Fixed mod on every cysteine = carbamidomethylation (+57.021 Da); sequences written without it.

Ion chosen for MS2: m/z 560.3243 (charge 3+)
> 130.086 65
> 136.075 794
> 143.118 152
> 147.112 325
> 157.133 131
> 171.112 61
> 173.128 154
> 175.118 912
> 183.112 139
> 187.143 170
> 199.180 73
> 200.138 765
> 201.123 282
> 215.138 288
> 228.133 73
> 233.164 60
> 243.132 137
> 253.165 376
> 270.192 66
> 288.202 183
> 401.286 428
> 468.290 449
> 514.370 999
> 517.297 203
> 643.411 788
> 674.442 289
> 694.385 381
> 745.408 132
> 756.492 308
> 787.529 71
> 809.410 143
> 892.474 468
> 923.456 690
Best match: LRPTPEDNLEIILR (confident, 99%)
Mods: none; Elemental formula: C74H127N21O23; Error: +5.8 ppm; Bond coverage: 10 of 13; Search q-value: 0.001; Order not fixed by the main ion series: L1-R2, P3-T4, P5-E6
Fragment matches:
y1 175.118
y2 288.202
y3 401.286
y4 514.370
y5 643.411
y6 756.492
b2 270.192
b4 468.290
b6 694.385
b7 809.410
b8 923.456
b2-NH3 253.165
internal-NL-CO 200.138
internal-LE-CO 215.138
internal-NL 228.133
internal-LE 243.132

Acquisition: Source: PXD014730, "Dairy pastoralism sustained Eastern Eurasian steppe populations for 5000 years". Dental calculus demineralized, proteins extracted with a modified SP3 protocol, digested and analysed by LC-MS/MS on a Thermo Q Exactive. Proteolysis was carried out with trypsin. Measured on Q Exactive.